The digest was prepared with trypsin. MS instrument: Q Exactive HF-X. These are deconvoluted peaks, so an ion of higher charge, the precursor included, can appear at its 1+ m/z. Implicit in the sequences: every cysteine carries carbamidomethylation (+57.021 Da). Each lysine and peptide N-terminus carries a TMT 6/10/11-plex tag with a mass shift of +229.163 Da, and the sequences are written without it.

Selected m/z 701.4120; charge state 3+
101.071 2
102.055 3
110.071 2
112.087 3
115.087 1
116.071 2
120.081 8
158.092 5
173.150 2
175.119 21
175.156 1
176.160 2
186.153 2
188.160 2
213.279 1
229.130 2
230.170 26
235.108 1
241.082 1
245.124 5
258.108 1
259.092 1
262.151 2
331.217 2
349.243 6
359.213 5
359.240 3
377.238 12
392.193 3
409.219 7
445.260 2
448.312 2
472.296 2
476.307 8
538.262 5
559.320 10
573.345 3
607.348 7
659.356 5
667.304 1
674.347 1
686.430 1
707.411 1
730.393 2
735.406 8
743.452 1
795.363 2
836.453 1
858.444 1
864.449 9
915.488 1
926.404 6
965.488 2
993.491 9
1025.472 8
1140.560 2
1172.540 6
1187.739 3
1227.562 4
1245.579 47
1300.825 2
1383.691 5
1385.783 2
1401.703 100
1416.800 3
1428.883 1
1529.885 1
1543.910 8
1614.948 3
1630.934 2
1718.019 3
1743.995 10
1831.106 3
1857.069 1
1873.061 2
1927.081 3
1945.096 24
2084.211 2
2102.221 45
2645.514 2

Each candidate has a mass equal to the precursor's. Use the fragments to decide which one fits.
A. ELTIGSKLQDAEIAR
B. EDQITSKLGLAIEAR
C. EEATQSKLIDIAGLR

A; ELTIGSKLQDAEIAR. The b and y ions that match come to 20 for A, 7 for B and 5 for C.

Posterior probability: 0.99
Peak annotations:
175.119,y1
359.240,y3
559.320,y5
674.347,y6
915.488,y8
1416.800,y11
1529.885,y12
1630.934,y13
359.213,b1
472.296,b2
573.345,b3
686.430,b4
743.452,b5
1187.739,b7
1300.825,b8
1428.883,b9
1543.910,b10
1614.948,b11
1743.995,b12
1857.069,b13
158.092,y1-NH3
229.130,y2-NH3
331.217,a1
2102.221,parent
101.071,Q immonium
102.055,E immonium
112.087,R-NH3 immonium
230.170,cleaved tag